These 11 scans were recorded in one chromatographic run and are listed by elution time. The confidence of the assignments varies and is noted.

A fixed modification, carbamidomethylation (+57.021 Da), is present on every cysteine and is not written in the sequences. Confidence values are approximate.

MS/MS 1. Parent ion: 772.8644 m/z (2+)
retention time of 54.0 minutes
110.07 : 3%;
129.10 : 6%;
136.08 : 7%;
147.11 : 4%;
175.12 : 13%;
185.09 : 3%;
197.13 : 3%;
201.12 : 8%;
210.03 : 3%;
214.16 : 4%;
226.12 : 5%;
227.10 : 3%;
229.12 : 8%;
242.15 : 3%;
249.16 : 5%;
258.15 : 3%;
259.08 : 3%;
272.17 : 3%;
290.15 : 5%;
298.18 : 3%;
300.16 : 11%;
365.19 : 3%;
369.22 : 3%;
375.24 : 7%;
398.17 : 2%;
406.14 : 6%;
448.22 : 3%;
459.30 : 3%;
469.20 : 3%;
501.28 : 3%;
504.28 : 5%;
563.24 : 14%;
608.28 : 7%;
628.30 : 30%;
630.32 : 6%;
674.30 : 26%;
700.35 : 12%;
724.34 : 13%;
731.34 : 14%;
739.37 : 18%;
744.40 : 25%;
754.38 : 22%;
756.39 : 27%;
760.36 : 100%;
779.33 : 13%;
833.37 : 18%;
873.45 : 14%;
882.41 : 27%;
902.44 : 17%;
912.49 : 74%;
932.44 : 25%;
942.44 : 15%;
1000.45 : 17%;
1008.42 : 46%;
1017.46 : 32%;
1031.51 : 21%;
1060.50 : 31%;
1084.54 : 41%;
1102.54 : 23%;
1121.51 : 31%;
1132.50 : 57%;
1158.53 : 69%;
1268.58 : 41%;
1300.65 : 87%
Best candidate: DLALDQEPSQGSER (high, 90%)
Monoisotopic mass: 1543.7114 Da
Neutral mass: 1543.714 Da
Peak identities: 175.12: y1, 201.12: a2, 229.12: b2, 300.16: b3, 448.22: y4, 760.36: y7, 1000.45: y9-NH3, 1017.46: y9, 1132.50: y10

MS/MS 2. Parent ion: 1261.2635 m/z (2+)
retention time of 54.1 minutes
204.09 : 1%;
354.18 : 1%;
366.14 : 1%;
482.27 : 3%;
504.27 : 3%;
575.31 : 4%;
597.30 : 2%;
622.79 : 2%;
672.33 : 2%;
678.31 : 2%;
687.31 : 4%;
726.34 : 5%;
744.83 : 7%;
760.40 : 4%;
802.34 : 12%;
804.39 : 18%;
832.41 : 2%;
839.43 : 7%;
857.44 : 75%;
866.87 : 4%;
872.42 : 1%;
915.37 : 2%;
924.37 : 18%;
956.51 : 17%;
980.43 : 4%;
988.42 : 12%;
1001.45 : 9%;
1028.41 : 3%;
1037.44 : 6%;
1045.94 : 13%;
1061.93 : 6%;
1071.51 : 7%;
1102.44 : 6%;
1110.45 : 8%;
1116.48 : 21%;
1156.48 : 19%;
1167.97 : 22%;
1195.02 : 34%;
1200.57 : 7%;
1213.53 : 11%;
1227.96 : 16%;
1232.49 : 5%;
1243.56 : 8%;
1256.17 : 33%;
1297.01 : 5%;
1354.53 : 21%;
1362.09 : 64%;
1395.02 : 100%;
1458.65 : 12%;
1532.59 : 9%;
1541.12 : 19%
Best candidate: not identified
Neutral mass: 2520.512 Da

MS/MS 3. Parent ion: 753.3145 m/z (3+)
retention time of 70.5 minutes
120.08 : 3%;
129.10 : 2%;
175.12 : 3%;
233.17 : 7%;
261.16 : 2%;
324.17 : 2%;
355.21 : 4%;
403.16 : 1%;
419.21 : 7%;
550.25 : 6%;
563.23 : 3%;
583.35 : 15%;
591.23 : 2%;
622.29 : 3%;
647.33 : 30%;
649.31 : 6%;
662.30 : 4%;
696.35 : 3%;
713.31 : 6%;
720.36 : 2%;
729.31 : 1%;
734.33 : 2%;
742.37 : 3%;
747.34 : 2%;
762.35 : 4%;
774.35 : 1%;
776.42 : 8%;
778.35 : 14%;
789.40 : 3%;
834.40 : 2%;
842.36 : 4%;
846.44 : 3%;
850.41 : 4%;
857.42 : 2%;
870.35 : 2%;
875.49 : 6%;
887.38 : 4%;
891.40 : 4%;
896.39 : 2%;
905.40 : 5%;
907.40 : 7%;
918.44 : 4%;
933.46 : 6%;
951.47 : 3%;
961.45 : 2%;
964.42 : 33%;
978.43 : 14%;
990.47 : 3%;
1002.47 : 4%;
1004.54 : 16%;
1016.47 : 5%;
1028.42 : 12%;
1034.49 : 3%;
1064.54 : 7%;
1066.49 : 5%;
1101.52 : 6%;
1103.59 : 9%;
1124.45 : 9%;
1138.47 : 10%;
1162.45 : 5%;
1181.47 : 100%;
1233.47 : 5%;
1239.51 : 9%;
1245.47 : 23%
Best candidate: no reliable match
Neutral mass: 2256.922 Da
Seems to contain ions of: FIGCGEEYMPM[Oxidation]R (2+, m/z 753.31): 175.12: y1, 261.16: b2, 419.21: y3, 713.31: y5, 842.36: y6, 1028.42: y8, 1245.47: y10

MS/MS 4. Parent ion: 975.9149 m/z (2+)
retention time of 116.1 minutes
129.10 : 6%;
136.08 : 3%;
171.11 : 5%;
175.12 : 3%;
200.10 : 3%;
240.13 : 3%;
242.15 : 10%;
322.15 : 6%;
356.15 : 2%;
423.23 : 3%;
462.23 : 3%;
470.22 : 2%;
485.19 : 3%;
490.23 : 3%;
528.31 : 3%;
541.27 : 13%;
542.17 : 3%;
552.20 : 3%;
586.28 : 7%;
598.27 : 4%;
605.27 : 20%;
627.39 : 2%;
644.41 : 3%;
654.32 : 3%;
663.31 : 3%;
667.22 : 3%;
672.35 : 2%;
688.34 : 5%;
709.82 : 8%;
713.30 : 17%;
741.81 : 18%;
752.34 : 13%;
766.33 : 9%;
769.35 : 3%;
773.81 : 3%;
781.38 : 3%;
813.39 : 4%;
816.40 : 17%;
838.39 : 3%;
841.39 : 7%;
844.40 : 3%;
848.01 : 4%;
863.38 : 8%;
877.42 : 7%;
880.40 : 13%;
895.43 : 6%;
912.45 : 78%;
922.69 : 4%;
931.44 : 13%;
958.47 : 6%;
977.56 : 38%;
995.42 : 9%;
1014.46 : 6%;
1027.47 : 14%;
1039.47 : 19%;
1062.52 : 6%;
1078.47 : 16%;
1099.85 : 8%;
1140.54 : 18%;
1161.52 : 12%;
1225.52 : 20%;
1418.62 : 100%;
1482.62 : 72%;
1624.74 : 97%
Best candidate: AVAYPCFM[Oxidation]DQFPADM[Oxidation]R (high, 90%)
Monoisotopic mass: 1949.8110 Da
Organism: Toxoplasma gondii
Neutral mass: 1949.815 Da
Peak identities: 136.08: imm. Y, 171.11: b2, 175.12: y1, 242.15: b3, 322.15: y2, 541.27: y5-CH4SO, 605.27: y5, 688.34: y6-CH4SO, 741.81: y12-CH4SO^2+, 752.34: y6, 773.81: y12^2+, 816.40: y7-CH4SO, 863.38: y7-NH3, 880.40: y7, 995.42: y8, 1225.52: y10-CH4SO, 1482.62: y12-CH4SO
Likely co-fragmented peptide: AQKPEEELDPTQYFEK (2+, m/z 976.47): 200.10: b2, 423.23: y3, 586.28: y4, 912.45: y7, 1027.47: y8, 1624.74: y13

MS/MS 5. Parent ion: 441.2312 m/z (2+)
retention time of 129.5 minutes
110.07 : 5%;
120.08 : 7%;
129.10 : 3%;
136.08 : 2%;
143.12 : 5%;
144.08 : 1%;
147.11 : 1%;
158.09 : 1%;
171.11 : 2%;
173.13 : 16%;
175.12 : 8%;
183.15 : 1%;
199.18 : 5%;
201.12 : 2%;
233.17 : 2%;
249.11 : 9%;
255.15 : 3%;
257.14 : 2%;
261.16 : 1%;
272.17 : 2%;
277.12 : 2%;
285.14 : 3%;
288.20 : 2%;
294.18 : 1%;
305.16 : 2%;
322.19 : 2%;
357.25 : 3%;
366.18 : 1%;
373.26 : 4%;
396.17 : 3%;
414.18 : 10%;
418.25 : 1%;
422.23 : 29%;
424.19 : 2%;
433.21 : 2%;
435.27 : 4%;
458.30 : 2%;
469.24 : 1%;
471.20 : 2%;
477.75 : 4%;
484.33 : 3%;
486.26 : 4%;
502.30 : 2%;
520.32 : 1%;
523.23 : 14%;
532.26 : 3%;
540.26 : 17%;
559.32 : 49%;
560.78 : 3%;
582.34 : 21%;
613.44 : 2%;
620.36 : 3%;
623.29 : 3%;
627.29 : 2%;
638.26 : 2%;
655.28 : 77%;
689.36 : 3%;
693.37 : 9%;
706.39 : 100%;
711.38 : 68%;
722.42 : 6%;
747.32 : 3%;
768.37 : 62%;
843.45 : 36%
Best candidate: LICSNFK (low, 45%) / SDPFFLR (very low, 25%)
Neutral mass: 880.448 Da
Peak identities under the best match: 120.08: imm. F, 129.10: y1-H2O, 147.11: y1, 199.18: a2, 294.18: y2, 638.26: y5-NH3, 655.28: y5, 768.37: y6
Likely co-fragmented peptide: SLFEHFGEVVR (3+, m/z 440.56): 175.12: y1, 201.12: b2, 373.26: y3, 502.30: y4, 559.32: y5, 706.39: y6, 843.45: y7

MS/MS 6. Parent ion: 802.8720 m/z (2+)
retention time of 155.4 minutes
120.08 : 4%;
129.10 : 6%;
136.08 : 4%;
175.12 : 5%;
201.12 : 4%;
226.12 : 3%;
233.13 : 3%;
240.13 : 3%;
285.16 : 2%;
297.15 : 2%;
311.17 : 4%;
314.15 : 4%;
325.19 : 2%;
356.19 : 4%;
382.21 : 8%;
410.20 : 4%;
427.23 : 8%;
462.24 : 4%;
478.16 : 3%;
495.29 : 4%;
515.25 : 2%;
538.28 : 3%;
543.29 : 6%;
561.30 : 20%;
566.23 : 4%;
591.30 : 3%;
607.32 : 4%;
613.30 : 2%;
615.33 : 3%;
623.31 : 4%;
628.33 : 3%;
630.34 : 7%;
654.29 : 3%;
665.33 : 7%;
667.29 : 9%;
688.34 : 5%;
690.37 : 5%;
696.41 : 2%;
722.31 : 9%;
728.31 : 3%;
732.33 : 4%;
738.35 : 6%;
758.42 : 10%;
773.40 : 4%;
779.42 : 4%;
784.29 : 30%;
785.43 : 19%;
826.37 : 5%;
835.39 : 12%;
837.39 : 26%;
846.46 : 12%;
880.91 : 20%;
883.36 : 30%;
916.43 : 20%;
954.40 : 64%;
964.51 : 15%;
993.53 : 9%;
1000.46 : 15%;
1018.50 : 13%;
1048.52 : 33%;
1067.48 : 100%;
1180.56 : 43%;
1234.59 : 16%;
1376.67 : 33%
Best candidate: not identified
Neutral mass: 1603.729 Da

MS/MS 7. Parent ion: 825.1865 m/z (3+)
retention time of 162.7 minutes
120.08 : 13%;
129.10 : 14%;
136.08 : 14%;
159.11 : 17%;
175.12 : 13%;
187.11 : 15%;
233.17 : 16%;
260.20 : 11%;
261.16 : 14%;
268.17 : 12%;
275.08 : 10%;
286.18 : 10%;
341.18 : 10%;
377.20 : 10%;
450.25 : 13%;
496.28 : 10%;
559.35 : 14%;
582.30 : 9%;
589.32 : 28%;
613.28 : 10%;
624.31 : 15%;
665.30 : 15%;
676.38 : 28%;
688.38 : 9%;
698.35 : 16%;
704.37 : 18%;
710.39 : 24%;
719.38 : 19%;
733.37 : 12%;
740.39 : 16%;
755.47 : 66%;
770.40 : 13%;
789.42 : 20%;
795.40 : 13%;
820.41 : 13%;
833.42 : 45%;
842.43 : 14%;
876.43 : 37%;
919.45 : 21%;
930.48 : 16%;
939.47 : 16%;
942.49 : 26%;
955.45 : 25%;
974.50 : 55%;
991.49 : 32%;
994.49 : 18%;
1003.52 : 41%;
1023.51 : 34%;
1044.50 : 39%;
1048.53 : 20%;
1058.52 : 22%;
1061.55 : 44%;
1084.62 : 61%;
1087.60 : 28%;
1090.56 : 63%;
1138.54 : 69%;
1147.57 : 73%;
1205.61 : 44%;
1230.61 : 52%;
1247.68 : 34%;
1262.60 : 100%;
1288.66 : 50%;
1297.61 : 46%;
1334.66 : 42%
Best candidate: no reliable match
Neutral mass: 2472.538 Da

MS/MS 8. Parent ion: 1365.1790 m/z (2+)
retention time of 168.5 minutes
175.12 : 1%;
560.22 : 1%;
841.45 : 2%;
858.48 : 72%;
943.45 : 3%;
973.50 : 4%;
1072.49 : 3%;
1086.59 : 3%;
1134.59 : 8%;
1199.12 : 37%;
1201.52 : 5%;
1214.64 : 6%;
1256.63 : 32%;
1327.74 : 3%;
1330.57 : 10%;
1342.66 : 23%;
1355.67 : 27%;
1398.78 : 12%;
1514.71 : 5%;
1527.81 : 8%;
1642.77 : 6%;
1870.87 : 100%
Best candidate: unknown
Neutral mass: 2728.343 Da

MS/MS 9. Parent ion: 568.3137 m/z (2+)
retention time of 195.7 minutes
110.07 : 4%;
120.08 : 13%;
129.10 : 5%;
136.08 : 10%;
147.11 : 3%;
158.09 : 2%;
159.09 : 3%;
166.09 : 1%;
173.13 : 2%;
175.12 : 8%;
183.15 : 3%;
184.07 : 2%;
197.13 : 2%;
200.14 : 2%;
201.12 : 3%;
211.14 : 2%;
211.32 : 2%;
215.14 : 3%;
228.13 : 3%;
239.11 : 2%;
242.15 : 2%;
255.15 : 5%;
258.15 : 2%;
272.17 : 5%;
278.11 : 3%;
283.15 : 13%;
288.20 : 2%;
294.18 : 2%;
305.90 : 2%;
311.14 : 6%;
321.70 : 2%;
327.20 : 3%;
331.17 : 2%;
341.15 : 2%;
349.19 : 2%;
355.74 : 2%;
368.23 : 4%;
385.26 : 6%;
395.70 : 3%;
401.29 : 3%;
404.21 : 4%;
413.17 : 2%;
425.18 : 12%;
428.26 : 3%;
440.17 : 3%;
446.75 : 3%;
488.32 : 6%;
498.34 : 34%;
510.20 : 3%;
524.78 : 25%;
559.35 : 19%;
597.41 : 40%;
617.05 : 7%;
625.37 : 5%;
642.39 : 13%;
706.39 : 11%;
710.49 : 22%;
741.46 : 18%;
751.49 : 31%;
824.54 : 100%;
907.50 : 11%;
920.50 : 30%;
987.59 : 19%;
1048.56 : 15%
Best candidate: DLFDFILPR (high, 90%)
Monoisotopic mass: 1134.6073 Da
Neutral mass: 1134.613 Da
Peak identities: 120.08: imm. F, 158.09: y1-NH3, 175.12: y1, 201.12: a2, 255.15: y2-NH3, 272.17: y2, 368.23: y3-NH3, 385.26: y3, 498.34: y4, 907.50: y7

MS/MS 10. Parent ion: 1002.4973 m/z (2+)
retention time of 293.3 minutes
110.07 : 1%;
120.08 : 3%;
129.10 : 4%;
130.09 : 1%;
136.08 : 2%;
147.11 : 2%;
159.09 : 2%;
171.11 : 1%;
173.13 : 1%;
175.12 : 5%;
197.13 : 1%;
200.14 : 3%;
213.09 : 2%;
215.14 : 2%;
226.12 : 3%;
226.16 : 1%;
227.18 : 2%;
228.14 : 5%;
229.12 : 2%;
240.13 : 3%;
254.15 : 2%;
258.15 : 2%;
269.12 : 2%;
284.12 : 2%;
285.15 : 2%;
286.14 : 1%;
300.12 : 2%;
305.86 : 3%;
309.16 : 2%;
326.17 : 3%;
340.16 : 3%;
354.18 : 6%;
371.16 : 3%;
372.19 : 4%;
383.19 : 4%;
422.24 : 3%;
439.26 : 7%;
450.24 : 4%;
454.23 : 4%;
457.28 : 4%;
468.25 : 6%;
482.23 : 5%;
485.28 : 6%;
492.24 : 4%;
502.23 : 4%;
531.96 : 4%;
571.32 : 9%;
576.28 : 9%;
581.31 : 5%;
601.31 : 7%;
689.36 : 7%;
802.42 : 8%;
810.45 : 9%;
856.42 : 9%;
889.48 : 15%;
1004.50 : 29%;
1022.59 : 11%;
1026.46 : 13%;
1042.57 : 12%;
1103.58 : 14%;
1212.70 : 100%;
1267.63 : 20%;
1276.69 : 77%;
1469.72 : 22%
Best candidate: unidentified
Neutral mass: 2002.980 Da

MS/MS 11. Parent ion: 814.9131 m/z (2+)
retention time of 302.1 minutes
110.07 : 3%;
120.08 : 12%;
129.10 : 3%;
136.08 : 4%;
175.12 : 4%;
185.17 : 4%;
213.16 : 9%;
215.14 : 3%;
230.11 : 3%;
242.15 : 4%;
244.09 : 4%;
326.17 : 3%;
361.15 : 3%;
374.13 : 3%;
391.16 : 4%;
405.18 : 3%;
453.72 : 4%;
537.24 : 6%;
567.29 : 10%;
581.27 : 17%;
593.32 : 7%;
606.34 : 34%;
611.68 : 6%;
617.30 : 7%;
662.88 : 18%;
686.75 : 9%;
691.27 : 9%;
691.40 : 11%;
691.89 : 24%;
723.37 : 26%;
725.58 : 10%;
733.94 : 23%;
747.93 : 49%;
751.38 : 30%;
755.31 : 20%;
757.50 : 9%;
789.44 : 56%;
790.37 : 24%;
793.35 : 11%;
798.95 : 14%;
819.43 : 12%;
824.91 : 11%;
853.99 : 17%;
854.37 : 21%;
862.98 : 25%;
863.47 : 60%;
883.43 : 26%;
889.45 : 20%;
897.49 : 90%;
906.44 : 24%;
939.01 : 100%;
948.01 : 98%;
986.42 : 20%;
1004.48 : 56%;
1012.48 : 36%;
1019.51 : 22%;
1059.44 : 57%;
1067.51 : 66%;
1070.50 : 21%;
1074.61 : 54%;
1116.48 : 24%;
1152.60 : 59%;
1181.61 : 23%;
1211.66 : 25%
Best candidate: unknown
Neutral mass: 1627.812 Da

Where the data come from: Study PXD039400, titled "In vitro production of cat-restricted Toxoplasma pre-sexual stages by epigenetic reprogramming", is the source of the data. Species in the dataset: Homo sapiens and Toxoplasma gondii RH. Sample details: strain: RH AP2XII-1 mAID / AP2XI-2 mAID; material: infected human foreskin fibroblast cells; genotype: AP2XII-1 and AP2XI-2 conditional double knockdown (auxin-inducible degron); treatment: indole-3-acetic acid (AP2 depletion); time: 48 h; medium: DMEM with 10% fetal bovine serum. Proteins were proteolysed with trypsin. Acquisition was done on Q Exactive HF.